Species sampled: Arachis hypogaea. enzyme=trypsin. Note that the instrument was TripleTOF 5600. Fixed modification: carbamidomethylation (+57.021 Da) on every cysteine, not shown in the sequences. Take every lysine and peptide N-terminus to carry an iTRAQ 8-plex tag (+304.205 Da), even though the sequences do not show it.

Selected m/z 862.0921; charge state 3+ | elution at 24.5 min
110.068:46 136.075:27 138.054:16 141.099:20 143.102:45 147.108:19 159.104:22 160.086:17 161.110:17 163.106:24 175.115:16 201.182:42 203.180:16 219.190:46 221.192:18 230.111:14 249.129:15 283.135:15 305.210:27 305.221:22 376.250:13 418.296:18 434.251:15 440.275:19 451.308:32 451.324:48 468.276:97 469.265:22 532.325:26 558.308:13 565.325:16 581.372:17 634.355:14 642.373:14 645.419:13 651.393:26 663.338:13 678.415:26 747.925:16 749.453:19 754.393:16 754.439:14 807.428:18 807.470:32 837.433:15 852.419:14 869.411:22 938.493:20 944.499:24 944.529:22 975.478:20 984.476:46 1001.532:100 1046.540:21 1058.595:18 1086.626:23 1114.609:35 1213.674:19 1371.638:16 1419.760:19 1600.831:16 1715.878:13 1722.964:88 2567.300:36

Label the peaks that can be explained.
451.324 [y1 +K] | 1371.638 [y8] | 468.276 [b1 +Y] | 565.325 [b2 +P] | 678.415 [b3 +I] | 807.470 [b4 +E] | 944.529 [b5 +H] | 1001.532 [b6 +G] | 1114.609 [b7 +I] | 1213.674 [b8 +V] | 440.275 [a1] | 1086.626 [a7] | 110.068 [imm. H] | 136.075 [imm. Y]

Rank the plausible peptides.
* YPIEHGIVNNWDDM[Oxidation]EK - 99%

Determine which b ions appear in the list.
b1, b2, b3, b4, b5, b6, b7 and b8.

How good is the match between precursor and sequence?
Expected m/z 862.1036; deviation -13.3 ppm.

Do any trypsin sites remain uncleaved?
It has none.

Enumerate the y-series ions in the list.
y1 and y8.